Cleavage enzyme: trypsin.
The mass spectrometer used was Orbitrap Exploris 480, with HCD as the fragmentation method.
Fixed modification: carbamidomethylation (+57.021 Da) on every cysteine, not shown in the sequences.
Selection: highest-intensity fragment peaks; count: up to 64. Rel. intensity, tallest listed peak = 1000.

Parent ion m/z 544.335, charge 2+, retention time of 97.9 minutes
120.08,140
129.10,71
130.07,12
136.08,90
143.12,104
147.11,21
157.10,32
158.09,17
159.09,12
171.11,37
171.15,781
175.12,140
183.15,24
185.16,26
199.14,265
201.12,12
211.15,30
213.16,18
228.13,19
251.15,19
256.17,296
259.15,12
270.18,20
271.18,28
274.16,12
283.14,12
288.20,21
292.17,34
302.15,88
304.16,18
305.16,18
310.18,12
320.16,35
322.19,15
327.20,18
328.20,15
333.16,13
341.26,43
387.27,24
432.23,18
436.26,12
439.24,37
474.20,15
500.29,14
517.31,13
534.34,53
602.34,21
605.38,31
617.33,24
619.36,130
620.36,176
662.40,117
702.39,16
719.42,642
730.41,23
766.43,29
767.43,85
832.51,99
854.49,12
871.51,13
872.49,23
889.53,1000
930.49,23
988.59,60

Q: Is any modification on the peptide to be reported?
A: No, nothing to report.

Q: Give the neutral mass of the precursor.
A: Taking the proton mass 1.00728 off the m/z and then multiplying by 2 gives 1086.655 Da.

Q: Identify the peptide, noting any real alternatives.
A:
- VVGLGGAFVLR [99%]

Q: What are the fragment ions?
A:
* 120.08 = imm. F
* 129.10 = int. VG-CO
* 143.12 = int. GL-CO
* 157.10 = int. VG
* 158.09 = y1-NH3
* 171.11 = int. GL
* 171.15 = a2
* 175.12 = y1
* 185.16 = int. VL-CO
* 199.14 = b2
* 213.16 = int. VL
* 228.13 = int. GLG
* 256.17 = b3
* 270.18 = int. VGL
* 271.18 = y2-NH3
* 288.20 = y2
* 327.20 = int. VGLG
* 333.16 = int. GGAF
* 387.27 = y3
* 517.31 = y4-NH3
* 534.34 = y4
* 605.38 = y5
* 662.40 = y6
* 702.39 = y7-NH3
* 719.42 = y7
* 832.51 = y8
* 889.53 = y9
* 988.59 = y10

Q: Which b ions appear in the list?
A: b2 and b3.

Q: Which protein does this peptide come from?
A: DUF1907 domain-containing protein (101745847, A0A8R2QUA0), residues 235 to 245.

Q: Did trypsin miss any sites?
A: Count: 0.

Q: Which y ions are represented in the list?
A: y1, y2, y3, y4, y5, y6, y7, y8, y9 and y10.